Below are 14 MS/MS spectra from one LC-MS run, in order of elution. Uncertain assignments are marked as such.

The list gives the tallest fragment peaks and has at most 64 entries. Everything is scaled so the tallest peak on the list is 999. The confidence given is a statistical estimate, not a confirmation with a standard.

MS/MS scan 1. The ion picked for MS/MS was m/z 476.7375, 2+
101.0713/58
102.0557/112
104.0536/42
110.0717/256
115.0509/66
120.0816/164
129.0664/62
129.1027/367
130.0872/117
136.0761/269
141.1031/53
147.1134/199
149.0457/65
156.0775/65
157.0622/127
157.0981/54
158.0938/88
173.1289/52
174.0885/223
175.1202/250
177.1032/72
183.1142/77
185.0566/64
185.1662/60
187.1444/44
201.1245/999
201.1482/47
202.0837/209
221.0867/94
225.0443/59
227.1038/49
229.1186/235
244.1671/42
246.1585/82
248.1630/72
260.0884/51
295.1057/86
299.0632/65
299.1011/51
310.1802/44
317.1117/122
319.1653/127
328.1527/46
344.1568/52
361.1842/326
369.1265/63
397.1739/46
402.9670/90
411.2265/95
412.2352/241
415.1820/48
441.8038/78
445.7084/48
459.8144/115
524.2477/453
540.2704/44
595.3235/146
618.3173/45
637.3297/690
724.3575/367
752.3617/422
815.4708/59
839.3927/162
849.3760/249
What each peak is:
147.1134: y1 +K
310.1802: y2 +Y
411.2265: y3 +T
540.2704: y4 +E
637.3297: y5 +P
319.1653: y5(2+)
724.3575: y6 +S
229.1186: b2 +DL
129.1027: y1-H2O
130.0872: y1-NH3
201.1245: a2
328.1527: internal PET
415.1820: internal SPET
102.0557: immonium E
136.0761: immonium Y
Leading candidate: DLSPETYK
Estimated probability: 99%
Close rivals: nothing close
PTMs: none
Error: +5.8 ppm
Intensity explained: 40%
Cleavages seen: 6 of 7
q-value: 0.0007

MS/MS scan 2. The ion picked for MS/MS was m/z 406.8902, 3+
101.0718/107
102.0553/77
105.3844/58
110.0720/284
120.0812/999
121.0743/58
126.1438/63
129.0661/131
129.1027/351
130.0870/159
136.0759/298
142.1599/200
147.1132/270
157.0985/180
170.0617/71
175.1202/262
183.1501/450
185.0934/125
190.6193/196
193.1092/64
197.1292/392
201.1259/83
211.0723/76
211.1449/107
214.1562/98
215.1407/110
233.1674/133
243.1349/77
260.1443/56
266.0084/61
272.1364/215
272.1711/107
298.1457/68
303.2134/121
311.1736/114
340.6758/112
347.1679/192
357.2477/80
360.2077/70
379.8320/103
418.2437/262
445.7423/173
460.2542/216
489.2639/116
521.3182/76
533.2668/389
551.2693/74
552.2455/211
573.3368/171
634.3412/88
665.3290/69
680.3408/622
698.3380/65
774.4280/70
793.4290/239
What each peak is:
147.1132: y1 +K
303.2134: y2 +R
418.2437: y3 +D
533.2668: y4 +D
680.3408: y5 +F
340.6758: y5(2+)
793.4290: y6 +I
445.7423: y7(2+) +P
489.2639: y8(2+) +S
129.1027: y1-H2O
130.0870: y1-NH3
311.1736: b3-H2O
521.3182: b5-H2O
101.0718: a1
214.1562: a2
157.0985: internal SP-CO
183.1501: internal PI-CO
185.0934: internal SP
201.1259: internal LS
211.1449: internal PI
272.1364: internal DR
120.0812: immonium F
Leading candidate: QLSPIFDDRK
Estimated probability: 99%
Close rivals: nothing close
PTMs: none
Error: +6.8 ppm
Intensity explained: 56%
Cleavages seen: 8 of 9
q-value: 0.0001

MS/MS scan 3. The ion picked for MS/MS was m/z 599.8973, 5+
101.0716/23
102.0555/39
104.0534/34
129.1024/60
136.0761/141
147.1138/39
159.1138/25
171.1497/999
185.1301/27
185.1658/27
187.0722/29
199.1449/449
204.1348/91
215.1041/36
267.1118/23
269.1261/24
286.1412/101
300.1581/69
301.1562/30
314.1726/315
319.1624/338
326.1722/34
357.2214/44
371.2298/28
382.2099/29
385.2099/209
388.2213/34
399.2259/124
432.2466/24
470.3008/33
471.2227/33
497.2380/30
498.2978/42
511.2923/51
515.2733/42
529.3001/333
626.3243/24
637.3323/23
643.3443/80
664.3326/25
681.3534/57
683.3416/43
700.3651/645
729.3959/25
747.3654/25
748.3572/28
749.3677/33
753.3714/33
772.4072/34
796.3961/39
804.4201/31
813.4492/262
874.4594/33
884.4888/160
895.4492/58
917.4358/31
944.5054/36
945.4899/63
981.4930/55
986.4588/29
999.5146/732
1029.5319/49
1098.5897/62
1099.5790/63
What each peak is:
147.1138: y1 +K
804.4201: y7
1029.5319: y9 +PQ
515.2733: y9(2+)
772.4072: y14(2+)
895.4492: y16(2+) +DM
917.4358: b25(3+)
129.1024: y1-H2O
101.0716: immonium Q
102.0555: immonium E
104.0534: immonium M
Leading candidate: TPHEIQEANSVDMSALKDPQTDADRVK
Estimated probability: 60%
Close rivals: nothing close

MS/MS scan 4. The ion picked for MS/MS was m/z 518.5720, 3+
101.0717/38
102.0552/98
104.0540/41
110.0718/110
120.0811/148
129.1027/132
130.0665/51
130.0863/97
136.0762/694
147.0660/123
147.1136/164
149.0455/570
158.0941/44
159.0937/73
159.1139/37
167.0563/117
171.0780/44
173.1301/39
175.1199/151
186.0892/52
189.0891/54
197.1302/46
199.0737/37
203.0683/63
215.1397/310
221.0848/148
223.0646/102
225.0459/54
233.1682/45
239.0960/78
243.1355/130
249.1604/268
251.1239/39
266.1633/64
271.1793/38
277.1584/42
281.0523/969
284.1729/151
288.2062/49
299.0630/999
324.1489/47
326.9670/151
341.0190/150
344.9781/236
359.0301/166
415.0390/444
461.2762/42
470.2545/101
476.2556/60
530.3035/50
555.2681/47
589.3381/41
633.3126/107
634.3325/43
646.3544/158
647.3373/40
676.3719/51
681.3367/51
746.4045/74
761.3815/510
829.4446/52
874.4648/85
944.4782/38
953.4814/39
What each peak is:
147.1136: y1 +K
284.1729: y2 +H
470.2545: y3 +W
633.3126: y4 +Y
746.4045: y5 +L
555.2681: y8(2+) +TDM[Oxidation]
243.1355: b2 +LE
129.1027: y1-H2O
130.0863: y1-NH3
266.1633: y2-H2O
829.4446: y6-CH4SO
215.1397: a2
102.0552: immonium E
104.0540: immonium M
110.0718: immonium H
136.0762: immonium Y
159.0937: immonium W
Leading candidate: LESDTDM[Oxidation]LYWHK
Estimated probability: 99%
Close rivals: nothing close
PTMs: oxidation on M7
Error: +4.7 ppm
Intensity explained: 26%
Cleavages seen: 7 of 11
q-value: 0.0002
Probably mixed in: YLDGLTAER (2+, m/z 519.27): y1 175.1199, b2 277.1584, y5 589.3381, y6 646.3544, y7 761.3815, y8 874.4648

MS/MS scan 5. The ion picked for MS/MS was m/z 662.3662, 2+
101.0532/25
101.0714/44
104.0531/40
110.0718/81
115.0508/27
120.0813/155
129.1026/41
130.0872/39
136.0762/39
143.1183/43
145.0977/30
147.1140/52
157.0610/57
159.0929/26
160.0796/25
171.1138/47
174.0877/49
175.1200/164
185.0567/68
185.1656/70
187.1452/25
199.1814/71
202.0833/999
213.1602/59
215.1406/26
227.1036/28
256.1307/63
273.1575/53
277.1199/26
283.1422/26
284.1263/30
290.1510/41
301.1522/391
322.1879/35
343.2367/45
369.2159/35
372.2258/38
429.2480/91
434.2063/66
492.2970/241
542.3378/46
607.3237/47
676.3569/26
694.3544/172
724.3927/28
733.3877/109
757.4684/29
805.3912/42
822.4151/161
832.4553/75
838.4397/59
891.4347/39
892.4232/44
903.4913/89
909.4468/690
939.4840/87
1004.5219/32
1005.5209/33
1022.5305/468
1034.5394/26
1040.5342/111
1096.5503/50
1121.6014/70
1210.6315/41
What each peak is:
147.1140: y1 +K
724.3927: y6
838.4397: y7 +N
939.4840: y8 +T
1040.5342: y9 +T
1210.6315: y11 +GL
171.1138: b2 +LG
129.1026: y1-H2O
130.0872: y1-NH3
343.2367: y3-H2O
1022.5305: y9-H2O
143.1183: a2
120.0813: immonium F
Leading candidate: LGLTTNSFETIK
Estimated probability: 99%
Close rivals: nothing close
PTMs: none
Error: +7.3 ppm
Intensity explained: 20%
Cleavages seen: 7 of 11
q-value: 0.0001
Probably mixed in: AAFMAVGETALSR (2+, m/z 662.34): y1 175.1200, b3 290.1510, y7 733.3877, y8 832.4553, y9 903.4913, y10 1034.5394

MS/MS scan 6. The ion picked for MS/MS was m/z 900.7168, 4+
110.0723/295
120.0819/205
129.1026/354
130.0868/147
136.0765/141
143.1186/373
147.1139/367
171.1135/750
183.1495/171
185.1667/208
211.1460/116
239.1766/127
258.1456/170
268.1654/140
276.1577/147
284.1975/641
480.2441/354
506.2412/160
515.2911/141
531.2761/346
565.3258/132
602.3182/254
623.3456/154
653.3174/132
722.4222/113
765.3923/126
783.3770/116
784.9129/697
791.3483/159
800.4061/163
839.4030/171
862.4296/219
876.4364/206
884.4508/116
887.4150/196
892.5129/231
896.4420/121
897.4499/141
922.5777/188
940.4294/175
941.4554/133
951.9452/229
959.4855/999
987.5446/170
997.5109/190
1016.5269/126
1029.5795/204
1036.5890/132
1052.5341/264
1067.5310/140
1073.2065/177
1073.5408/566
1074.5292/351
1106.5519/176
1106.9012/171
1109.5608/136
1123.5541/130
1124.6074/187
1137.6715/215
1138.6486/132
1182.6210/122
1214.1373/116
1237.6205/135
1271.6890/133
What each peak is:
147.1139: y1 +K
276.1577: y2 +E
623.3456: y5 +YAL
722.4222: y6 +V
892.5129: y8 +GL
1029.5795: y9 +H
515.2911: y9(2+)
765.3923: y14(2+)
1073.5408: y20(2+)
1214.1373: y23(2+) +PLA
1073.2065: y31(3+)
171.1135: b2 +VA
284.1975: b3 +L
129.1026: y1-H2O
130.0868: y1-NH3
258.1456: y2-H2O
887.4150: y16-NH3(2+)
143.1186: a2
896.4420: parent-NH3(4+)
110.0723: immonium H
136.0765: immonium Y
Leading candidate: VALVGDAAHTTHPLAGQGLNM[Oxidation]GQTDVHGLVYALEK
Estimated probability: 90%
Close rivals: nothing close
PTMs: oxidation on M21
Error: +5.0 ppm
Intensity explained: 38%
Cleavages seen: 12 of 34
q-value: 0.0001
Probably mixed in: RPIELTLVNTPNSNNVTADFPSM[Oxidation]R (3+, m/z 901.47): y4 506.2412, b8 922.5777, y8 940.4294, b10 1137.6715

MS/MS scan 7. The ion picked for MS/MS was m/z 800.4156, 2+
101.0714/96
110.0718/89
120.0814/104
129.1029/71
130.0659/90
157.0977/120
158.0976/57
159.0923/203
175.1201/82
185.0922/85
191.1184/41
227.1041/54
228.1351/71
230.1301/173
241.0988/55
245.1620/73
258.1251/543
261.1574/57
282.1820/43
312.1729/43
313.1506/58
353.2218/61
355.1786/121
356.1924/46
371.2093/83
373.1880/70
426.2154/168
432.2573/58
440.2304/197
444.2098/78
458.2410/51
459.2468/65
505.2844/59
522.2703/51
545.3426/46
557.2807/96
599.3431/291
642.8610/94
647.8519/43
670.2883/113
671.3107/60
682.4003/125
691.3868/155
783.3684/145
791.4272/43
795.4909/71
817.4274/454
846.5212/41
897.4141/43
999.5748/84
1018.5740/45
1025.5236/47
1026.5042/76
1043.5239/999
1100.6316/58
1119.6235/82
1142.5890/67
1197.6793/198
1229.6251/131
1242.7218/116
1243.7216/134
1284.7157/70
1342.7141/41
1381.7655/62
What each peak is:
261.1574: y2 +NK
505.2844: y4 +MI
817.4274: y7 +PSQ
1043.5239: y9 +PE
522.2703: y9(2+)
1142.5890: y10 +V
1229.6251: y11 +S
1342.7141: y12 +I
258.1251: b2 +WA
371.2093: b3 +I
458.2410: b4 +S
129.1029: y1-H2O
1025.5236: y9-H2O
1026.5042: y9-NH3
440.2304: b4-H2O
230.1301: a2
157.0977: internal PS-CO
185.0922: internal PS
227.1041: internal PE
228.1351: internal IN
313.1506: internal PSQ
557.2807: internal PSQMI
670.2883: internal PEPSQM
101.0714: immonium Q
159.0923: immonium W
Leading candidate: WAISVPEPSQMINK
Estimated probability: 99%
Close rivals: nothing close
PTMs: none
Error: +2.5 ppm
Intensity explained: 54%
Cleavages seen: 7 of 13
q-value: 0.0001

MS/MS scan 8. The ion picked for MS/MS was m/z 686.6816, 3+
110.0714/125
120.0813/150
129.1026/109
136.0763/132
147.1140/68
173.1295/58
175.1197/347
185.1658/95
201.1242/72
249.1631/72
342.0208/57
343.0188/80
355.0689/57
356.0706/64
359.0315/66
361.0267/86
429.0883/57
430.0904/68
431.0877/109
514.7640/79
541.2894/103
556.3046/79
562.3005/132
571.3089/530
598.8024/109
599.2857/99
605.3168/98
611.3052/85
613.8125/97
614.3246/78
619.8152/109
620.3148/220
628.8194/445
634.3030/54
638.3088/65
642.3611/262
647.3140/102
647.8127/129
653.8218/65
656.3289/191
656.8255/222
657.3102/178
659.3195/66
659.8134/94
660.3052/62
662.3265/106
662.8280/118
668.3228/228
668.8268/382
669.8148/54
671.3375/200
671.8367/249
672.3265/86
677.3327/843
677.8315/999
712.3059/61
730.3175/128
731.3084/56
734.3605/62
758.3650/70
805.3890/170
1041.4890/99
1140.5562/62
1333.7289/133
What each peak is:
147.1140: y1 +K
605.3168: y5
734.3605: y6 +E
805.3890: y7 +A
671.3375: b6
758.3650: b7 +S
1041.4890: b10 +PGE
1140.5562: b11 +V
129.1026: y1-H2O
Leading candidate: KEGDQLSPGEVIAEIETDK
Estimated probability: 90%
Close rivals: nothing close
PTMs: none
Error: +3.2 ppm
Intensity explained: 10%
Cleavages seen: 8 of 18
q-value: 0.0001

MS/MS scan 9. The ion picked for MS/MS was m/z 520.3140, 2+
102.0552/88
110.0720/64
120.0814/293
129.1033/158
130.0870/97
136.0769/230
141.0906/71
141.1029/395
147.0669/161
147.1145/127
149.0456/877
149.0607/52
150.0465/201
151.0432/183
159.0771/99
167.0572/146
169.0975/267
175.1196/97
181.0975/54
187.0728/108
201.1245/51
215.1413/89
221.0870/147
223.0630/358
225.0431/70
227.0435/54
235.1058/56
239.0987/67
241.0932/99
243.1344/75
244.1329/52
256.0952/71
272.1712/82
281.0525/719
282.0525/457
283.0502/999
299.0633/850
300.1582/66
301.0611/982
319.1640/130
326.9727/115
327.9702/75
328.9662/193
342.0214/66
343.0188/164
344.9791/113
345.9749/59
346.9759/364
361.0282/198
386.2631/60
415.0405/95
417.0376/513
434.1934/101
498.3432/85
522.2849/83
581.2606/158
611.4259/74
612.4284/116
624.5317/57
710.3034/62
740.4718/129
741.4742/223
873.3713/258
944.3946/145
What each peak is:
175.1196: y1 +R
272.1712: y2 +P
498.3432: y4 +LI
611.4259: y5 +L
740.4718: y6 +E
187.0728: b2 +DA
300.1582: b3 +I
159.0771: a2
102.0552: immonium E
Leading candidate: DAIELLIPR
Estimated probability: 90%
Close rivals: nothing close
PTMs: none
Error: +5.9 ppm
Intensity explained: 6%
Cleavages seen: 6 of 8
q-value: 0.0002

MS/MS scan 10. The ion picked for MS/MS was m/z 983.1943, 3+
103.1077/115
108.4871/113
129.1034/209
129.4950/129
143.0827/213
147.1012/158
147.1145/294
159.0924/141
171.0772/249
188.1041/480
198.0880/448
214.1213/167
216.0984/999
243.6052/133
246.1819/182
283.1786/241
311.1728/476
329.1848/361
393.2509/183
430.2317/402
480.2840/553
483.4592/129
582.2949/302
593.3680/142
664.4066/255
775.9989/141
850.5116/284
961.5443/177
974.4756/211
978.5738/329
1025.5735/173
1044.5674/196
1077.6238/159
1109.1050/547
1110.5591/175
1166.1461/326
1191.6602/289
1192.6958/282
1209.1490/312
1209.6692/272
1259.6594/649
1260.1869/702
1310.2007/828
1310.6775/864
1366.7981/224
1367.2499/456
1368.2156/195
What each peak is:
147.1145: y1 +K
246.1819: y2 +V
393.2509: y3 +F
480.2840: y4 +S
593.3680: y5 +I
664.4066: y6 +A
850.5116: y8 +SV
978.5738: y9 +Q
1077.6238: y10 +V
1191.6602: y11 +N
1109.1050: y20(2+)
1209.1490: y22(2+) +SI
1259.6594: y23(2+) +T
1310.2007: y24(2+) +T
216.0984: b2 +NT
329.1848: b3 +L
430.2317: b4 +T
129.1034: y1-H2O
961.5443: y9-NH3
198.0880: b2-H2O
311.1728: b3-H2O
188.1041: a2
214.1213: internal VN
Leading candidate: NTLTTSIMEQRPDAVVNVQSVAISFVK
Estimated probability: 99%
Close rivals: nothing close
PTMs: none
Error: +4.3 ppm
Intensity explained: 59%
Cleavages seen: 15 of 26
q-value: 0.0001

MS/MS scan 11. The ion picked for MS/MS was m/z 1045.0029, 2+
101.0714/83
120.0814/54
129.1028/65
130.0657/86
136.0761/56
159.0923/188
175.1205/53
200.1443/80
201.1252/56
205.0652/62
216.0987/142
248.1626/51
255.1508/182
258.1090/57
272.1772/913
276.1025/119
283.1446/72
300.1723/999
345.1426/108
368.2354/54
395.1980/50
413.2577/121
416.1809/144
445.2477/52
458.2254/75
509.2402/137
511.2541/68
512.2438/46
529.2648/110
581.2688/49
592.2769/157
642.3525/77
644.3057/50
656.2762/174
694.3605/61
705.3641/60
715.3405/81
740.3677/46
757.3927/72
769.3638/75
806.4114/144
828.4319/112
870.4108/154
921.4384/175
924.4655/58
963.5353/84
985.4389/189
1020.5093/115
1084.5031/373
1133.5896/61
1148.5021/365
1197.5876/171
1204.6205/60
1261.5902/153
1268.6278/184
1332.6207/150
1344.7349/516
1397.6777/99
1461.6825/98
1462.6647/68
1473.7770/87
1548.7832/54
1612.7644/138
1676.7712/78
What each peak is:
248.1626: y2 +TK
395.1980: y3 +M[Oxidation]
509.2402: y4 +N
656.2762: y5 +M[Oxidation]
769.3638: y6 +I
870.4108: y7 +T
985.4389: y8 +D
1148.5021: y9 +Y
1261.5902: y10 +I
1332.6207: y11 +A
1461.6825: y12 +E
1676.7712: y14 +SQ
300.1723: b2 +WL
413.2577: b3 +I
757.3927: b6 +SQE
828.4319: b7 +A
129.1028: y1-H2O
592.2769: y5-CH4SO
705.3641: y6-CH4SO
806.4114: y7-CH4SO
921.4384: y8-CH4SO
1084.5031: y9-CH4SO
1197.5876: y10-CH4SO
1268.6278: y11-CH4SO
1397.6777: y12-CH4SO
1612.7644: y14-CH4SO
740.3677: b6-NH3
272.1772: a2
201.1252: internal IS
216.0987: internal SQ
258.1090: internal QE
345.1426: internal SQE
416.1809: internal SQEA
458.2254: internal ISQE
101.0714: immonium Q
136.0761: immonium Y
159.0923: immonium W
Leading candidate: WLISQEAIYDTIM[Oxidation]NM[Oxidation]TK
Estimated probability: 99%
Close rivals: nothing close
PTMs: oxidation on M13 and oxidation on M15
Error: +0.2 ppm
Intensity explained: 72%
Cleavages seen: 13 of 16
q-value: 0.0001

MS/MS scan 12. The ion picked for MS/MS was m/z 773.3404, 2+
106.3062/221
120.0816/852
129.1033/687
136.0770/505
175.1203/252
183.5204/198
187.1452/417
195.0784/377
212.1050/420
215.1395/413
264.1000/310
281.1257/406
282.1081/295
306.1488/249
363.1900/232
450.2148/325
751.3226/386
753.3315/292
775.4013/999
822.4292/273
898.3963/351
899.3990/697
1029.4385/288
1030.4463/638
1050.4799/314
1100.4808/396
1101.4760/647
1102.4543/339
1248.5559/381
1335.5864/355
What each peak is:
175.1203: y1 +R
450.2148: y4 +SMG
751.3226: y6 +WD
898.3963: y7 +F
1029.4385: y8 +M
1100.4808: y9 +A
212.1050: b2 +NP
195.0784: b2-NH3
281.1257: b3-H2O
282.1081: b3-NH3
306.1488: internal SFA
120.0816: immonium F
Leading candidate: NPSFAMFWDSMGR
Estimated probability: 99%
Close rivals: nothing close
PTMs: none
Error: +7.9 ppm
Intensity explained: 37%
Cleavages seen: 7 of 12
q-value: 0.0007

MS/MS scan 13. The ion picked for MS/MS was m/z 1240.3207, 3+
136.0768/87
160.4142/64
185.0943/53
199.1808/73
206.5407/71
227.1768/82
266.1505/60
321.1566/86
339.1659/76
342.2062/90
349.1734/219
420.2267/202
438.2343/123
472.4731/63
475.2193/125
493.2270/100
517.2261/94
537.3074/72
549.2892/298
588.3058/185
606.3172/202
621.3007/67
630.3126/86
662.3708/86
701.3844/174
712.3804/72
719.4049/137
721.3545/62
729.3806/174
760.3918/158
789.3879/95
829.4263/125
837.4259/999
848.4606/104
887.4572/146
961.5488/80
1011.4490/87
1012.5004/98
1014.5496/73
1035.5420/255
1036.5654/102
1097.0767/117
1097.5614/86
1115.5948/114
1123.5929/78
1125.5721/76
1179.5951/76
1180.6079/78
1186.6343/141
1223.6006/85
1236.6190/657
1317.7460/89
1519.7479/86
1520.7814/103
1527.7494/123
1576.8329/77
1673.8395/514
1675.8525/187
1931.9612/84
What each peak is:
349.1734: y3 +SDK
549.2892: y5 +TV
662.3708: y6 +I
1035.5420: y9 +PEF
1179.5951: y11 +GS
1236.6190: y12 +G
760.3918: y15(2+) +PSV
1673.8395: y17 +PG
837.4259: y17(2+)
227.1768: b2 +IL
342.2062: b3 +D
606.3172: b5 +YT
719.4049: b6 +I
1317.7460: b12
588.3058: b5-H2O
701.3844: b6-H2O
1014.5496: b9-H2O
1115.5948: b10-H2O
1186.6343: b11-H2O
1520.7814: b30-NH3(2+)
1576.8329: b31-H2O(2+)
199.1808: a2
185.0943: internal PS
339.1659: internal PGPS
438.2343: internal PGPSV
136.0768: immonium Y
1180.6079: y11 M+1
Leading candidate: ILDYTIIEATAIKEDGSIVPGPSVGGSPEFITVSDK
Estimated probability: 90%
Close rivals: nothing close
PTMs: none
Error: +4.4 ppm
Intensity explained: 62%
Cleavages seen: 13 of 35
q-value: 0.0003

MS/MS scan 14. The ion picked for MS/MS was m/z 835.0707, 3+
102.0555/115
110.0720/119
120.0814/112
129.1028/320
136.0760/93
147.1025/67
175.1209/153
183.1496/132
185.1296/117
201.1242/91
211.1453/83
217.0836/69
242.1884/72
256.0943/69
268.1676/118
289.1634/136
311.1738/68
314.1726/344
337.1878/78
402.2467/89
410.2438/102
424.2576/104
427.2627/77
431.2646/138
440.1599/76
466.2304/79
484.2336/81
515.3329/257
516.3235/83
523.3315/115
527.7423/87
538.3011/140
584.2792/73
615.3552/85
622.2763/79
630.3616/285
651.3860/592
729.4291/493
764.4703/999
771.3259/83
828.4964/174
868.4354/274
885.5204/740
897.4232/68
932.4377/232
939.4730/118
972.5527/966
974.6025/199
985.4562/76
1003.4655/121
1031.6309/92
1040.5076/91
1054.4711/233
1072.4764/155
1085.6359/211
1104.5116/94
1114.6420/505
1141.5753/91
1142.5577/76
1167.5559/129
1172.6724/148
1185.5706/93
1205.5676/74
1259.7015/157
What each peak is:
175.1209: y1 +R
932.4377: y8
1003.4655: y9 +A
1104.5116: y10 +T
1205.5676: y11 +T
440.1599: b3 +[Acetyl]-MEH
771.3259: b6 +PAY
985.4562: b8 +TL
1072.4764: b9 +S
1185.5706: b10 +L
868.4354: y8-CH4SO
1141.5753: y11-CH4SO
939.4730: y17-H2O(2+)
1054.4711: b9-H2O
527.7423: b9-H2O(2+)
1167.5559: b10-H2O
584.2792: b10-H2O(2+)
102.0555: immonium E
110.0720: immonium H
136.0760: immonium Y
Leading candidate: [Acetyl]-MEHPAYTLSLLTTAGGLM[Oxidation]GYYR
Estimated probability: 90%
Close rivals: nothing close
PTMs: acetylation on the N-terminus and oxidation on M18
Error: -0.8 ppm
Intensity explained: 21%
Cleavages seen: 10 of 21
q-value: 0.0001

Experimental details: Organism of origin: Saccharomyces cerevisiae. Sample details: material: mitochondria; genotype: fmp40 deletion; method: Orbitrap Exploris 480, DDA positive mode. For digestion, trypsin was used. These are HCD spectra.